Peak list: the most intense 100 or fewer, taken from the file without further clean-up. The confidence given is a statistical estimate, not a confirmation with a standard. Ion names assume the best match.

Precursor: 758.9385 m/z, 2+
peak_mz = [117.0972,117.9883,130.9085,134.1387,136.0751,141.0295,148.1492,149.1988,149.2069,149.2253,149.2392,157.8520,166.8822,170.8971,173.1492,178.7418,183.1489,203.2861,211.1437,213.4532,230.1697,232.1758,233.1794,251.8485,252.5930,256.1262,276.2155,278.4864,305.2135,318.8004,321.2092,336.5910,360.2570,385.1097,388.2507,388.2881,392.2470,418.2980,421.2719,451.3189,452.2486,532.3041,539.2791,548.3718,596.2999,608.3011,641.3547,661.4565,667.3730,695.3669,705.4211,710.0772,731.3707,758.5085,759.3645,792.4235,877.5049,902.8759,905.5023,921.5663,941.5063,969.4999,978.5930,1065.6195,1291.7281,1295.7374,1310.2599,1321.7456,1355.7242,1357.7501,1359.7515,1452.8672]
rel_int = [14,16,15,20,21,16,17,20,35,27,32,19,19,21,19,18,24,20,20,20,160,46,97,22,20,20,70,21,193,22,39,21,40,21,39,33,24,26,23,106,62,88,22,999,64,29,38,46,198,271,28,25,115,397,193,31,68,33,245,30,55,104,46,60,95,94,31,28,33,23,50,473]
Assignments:
* 451.3189 = y1 +K[TMTpro]
* 548.3718 = y2 +P
* 661.4565 = y3 +L
* 921.5663 = y5 +YP
* 978.5930 = y6 +G
* 1065.6195 = y7 +S
* 452.2486 = b1 +[TMTpro]-M[Oxidation]
* 539.2791 = b2 +S
* 596.2999 = b3 +G
* 969.4999 = b6 +YPL
* 532.3041 = b3-CH4SO
* 695.3669 = b4-CH4SO
* 792.4235 = b5-CH4SO
* 905.5023 = b6-CH4SO
* 941.5063 = a6
* 136.0751 = imm(Y)
* 305.2135 = whole tag
Best hit: [TMTpro]-M[Oxidation]SGYPLPK[TMTpro]
How sure: 99%
Modified residues: a TMTpro tag on the N-terminus, oxidation on M1 and a TMTpro tag on K8
Molecular formula: C57[13C]14H115N11[15N]4O18S
Precursor error: +0.5 ppm
Measured neutral mass: 1515.862 Da
Order not fixed by the main ion series: Y4-P5

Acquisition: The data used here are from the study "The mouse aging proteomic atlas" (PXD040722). The biological source of the sample is Mus musculus. Recorded for this sample: strain: C57BL/6J; genotype: wild type; mixed in run: ages 6, 15, 24 and 30 months. Enzyme used for proteolysis: trypsin. What were the spectra measured on? Orbitrap Fusion Lumos.